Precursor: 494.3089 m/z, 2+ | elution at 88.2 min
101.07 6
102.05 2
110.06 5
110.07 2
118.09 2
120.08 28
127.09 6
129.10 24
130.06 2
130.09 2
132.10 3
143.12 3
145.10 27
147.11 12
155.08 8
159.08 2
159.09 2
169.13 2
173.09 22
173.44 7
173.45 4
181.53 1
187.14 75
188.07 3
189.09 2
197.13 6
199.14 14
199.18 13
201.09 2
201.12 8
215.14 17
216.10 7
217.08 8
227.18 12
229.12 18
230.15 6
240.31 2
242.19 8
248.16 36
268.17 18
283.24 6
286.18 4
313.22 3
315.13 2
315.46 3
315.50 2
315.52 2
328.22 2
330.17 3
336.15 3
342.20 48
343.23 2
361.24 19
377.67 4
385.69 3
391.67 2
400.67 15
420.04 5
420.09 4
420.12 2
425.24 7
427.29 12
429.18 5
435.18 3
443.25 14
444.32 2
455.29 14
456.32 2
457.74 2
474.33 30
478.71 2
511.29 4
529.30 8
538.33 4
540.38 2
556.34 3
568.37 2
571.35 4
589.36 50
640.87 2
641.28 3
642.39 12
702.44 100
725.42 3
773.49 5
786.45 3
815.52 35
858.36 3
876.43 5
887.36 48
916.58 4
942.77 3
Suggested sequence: ATIIDILTK (confident)
Modifications: none; Calculated mass: 986.6012 Da; Error: +2.1 ppm; Share of listed intensity explained: 51%; Bonds covered: 8 of 8; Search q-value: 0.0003; Protein match: Annexin A1 (ANXA1, P04083); Taxon: Homo sapiens; Order not fixed by the main ion series: none
What each peak is:
147.11  y1+
248.16  y2+
361.24  y3+
474.33  y4+
589.36  y5+
702.44  y6+
815.52  y7+
916.58  y8+
173.09  b2+
286.18  b3+
129.10  y1-H2O+
130.09  y1-NH3+
230.15  y2-H2O+
343.23  y3-H2O+
456.32  y4-H2O+
571.35  y5-H2O+
155.08  b2-H2O+
268.17  b3-H2O+
145.10  a2+
328.22  internal TII
342.20  internal IID
443.25  internal TIID
455.29  internal IIDI

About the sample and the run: Organism(s): Homo sapiens. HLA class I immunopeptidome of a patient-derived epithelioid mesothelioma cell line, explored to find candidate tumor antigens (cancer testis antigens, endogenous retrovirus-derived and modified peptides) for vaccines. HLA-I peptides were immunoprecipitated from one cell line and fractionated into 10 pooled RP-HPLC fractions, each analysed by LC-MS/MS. Take into account that no protease digestion was applied to these peptides. Mass spectrometer: Orbitrap Fusion.